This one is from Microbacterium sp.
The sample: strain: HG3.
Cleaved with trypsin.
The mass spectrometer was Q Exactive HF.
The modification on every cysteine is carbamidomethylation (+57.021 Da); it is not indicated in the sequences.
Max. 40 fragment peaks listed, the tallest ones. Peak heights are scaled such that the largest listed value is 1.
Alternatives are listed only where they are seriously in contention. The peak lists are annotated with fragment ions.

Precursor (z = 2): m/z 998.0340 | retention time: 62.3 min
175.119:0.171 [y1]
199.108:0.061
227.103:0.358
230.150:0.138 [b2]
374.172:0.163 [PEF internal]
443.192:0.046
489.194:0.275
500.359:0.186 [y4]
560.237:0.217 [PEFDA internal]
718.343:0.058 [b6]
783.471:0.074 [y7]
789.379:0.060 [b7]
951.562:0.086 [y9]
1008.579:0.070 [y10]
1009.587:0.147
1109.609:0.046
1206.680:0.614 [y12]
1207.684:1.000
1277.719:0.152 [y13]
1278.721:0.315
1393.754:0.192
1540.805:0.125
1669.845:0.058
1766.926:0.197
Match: TKPEFDAPTGPAPADLVIR (99%)
Modifications: none
Formula: C90H143N23O28
Monoisotopic mass: 1994.0473 Da
Bonds covered: 8 of 18
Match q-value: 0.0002